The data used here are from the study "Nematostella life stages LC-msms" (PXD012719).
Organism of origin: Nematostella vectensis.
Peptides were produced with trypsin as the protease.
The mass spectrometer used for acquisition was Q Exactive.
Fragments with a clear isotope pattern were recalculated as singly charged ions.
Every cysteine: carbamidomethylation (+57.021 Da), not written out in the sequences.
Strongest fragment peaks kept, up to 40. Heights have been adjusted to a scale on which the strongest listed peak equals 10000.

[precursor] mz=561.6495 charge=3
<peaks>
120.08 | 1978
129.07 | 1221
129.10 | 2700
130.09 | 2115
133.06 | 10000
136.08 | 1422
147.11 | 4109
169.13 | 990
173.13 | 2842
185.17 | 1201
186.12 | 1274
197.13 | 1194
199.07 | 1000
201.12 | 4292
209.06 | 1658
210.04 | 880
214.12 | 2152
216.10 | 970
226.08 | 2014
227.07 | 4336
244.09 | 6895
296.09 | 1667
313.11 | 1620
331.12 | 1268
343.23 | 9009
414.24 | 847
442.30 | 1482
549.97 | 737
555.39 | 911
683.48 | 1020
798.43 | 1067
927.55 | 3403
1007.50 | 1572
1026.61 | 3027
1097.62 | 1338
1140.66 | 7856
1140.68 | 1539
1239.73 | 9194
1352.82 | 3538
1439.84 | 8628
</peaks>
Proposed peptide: DQSLVNVEDKIVPVK
Probability correct: 99%
Modified residues: none | Molecular formula: C74H127N19O25 | Share of listed intensity explained: 76% | Bond coverage: 11 of 14 | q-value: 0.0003 | Source protein: phosphoenolpyruvate mutase (NEMVEDRAFT_v1g189422, A7SG07) | Species: Nematostella vectensis | Observed mass: 1681.927 Da
Marked peaks: 1239.73 y11; 343.23 y3; 1439.84 y13; 1140.66 y10; 244.09 b2; 227.07 b2-NH3; 201.12 SL internal; 147.11 y1; 1352.82 y12; 927.55 y8; 1026.61 y9; 173.13 SL-CO internal; 129.10 y1-H2O; 214.12 VN internal; 130.09 y1-NH3; 226.08 b2-H2O; 313.11 b3-H2O; 442.30 y4; 186.12 VN-CO internal; 331.12 b3; 197.13 VP internal; 683.48 y6; 169.13 VP-CO internal; 216.10 a2; 555.39 y5; 414.24 SLVN internal